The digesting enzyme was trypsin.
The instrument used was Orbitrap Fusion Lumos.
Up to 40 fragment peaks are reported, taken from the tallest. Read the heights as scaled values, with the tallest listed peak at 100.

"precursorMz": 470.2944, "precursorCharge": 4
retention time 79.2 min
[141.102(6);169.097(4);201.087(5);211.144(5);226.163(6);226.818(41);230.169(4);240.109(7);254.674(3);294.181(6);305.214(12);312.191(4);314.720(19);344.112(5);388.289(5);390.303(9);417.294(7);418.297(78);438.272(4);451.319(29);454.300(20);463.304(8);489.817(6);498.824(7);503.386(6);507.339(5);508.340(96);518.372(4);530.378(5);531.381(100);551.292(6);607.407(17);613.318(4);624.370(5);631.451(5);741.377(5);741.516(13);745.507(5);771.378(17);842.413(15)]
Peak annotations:
  451.319 y1 +K[TMTpro]
  226.163 y1²⁺
  508.340 y2 +G
  254.674 y2²⁺
  607.407 y3 +V
  418.297 b1 +[TMTpro]-L
  531.381 b2 +I
  741.516 b4 +PL
  390.303 a1
  503.386 a2
  201.087 int(AE)
  211.144 int(IP)
  294.181 int(PLT-H2O)
  312.191 int(PLT)
  613.318 int(PLTTAE)
  305.214 intact tag
Leading candidate: [TMTpro]-LIPLTTAEQVGK[TMTpro], 99%
Chemical formula: C73[13C]14H150N16[15N]4O24
Matched intensity: 65%
Cleavages seen: 6 of 11
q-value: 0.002
Observed mass: 1877.148 Da
Stretches of unproven order: P3-L4, T5-Q9